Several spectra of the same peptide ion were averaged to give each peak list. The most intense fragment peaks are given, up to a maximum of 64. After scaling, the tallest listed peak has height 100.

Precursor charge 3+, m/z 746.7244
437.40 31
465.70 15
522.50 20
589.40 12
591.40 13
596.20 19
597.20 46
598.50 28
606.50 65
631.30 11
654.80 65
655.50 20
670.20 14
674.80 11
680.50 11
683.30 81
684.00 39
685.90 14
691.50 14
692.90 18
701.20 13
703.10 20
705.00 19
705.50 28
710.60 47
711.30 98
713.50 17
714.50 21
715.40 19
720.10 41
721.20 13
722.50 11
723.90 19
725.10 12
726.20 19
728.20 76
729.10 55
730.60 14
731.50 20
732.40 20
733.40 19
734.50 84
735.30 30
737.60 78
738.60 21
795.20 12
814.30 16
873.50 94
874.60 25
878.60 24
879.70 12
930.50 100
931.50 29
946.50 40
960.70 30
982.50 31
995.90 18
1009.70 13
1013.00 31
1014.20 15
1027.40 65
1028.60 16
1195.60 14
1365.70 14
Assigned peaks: y5 = 591.40, y6 = 705.50, y8 = 873.50, y8(2+) = 437.40, y9 = 930.50, y10(2+) = 522.50, y12(2+) = 606.50, y14(2+) = 720.10, y19(2+) = 1013.00, b9 = 1027.40, b11 = 1195.60, b11(2+) = 598.50, b12(2+) = 654.80, b13 = 1365.70, b13(2+) = 683.30, b18(2+) = 946.50, b19(2+) = 995.90, b11-H2O(2+) = 589.40, y8 isotope = 874.60, y9 isotope = 931.50, b9 isotope = 1028.60
Sequences that fit:
  NVPVNEM[+15.9949]VQPALGPANPFVTK 0.90
Modified residues: oxidation on M7; Bond coverage: 10 of 20; From protein: Pre-mRNA-processing factor 17 (prp17, O43071); Position in protein: 56-76; Residues whose order the peaks leave open: N1-V2, P3-M7, V8-Q9, P10-A11, P14-A15, P17-F18, T20-K21

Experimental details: The sample was prepared from Schizosaccharomyces pombe. MS/MS fragmentation: CID. Fragment masses are of low resolution, good to about 0.5 m/z.